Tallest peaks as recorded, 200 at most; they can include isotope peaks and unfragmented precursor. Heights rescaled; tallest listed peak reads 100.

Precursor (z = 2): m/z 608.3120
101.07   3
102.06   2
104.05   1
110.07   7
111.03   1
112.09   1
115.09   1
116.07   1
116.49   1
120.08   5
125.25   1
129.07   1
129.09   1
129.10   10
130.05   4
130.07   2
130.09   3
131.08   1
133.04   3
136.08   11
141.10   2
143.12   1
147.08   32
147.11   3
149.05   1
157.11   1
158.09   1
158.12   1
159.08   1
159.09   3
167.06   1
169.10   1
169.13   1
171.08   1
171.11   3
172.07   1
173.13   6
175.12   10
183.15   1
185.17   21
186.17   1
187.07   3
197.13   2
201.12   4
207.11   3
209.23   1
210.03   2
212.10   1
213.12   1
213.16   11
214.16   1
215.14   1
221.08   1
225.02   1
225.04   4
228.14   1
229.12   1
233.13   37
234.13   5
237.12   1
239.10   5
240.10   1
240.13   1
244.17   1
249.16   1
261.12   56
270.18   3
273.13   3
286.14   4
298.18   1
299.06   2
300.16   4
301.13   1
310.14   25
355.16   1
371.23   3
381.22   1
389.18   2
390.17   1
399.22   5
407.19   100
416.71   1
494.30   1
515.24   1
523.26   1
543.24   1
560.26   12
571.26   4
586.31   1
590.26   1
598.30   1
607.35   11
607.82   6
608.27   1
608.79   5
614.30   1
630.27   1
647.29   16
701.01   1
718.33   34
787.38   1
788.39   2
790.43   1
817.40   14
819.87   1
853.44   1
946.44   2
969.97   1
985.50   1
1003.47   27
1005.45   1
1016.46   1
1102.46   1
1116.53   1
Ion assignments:
| m/z | ion |
|---|---|
| 175.12 | y1 |
| 560.26 | y4 |
| 647.29 | y5 |
| 718.33 | y6 |
| 817.40 | y7 |
| 946.44 | y8 |
| 1003.47 | y9 |
| 213.16 | b2 |
| 270.18 | b3 |
| 399.22 | b4 |
| 157.11 | y1-H2O |
| 158.09 | y1-NH3 |
| 543.24 | y4-NH3 |
| 630.27 | y5-NH3 |
| 381.22 | b4-H2O |
| 185.17 | a2 |
| 371.23 | a4 |
| 286.14 | internal GEV |
| 300.16 | internal LGE |
| 102.06 | immonium E |
| 112.09 | immonium R-NH3 |
| 186.17 | a2 iso1 |
| 214.16 | b2 iso1 |
Peptide matches: {"VLGEVASPNC[Propionamide]R": "likely"}
Neutral mass: 1214.609 Da

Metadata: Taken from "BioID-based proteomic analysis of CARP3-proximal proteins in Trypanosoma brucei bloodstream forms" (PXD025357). The biological material was derived from Trypanosoma brucei. Recorded for this sample: material: cells; time: bloodstream form. Digest: trypsin. Which instrument? Q Exactive. Charge deconvolution was applied to those fragments whose charge was readable.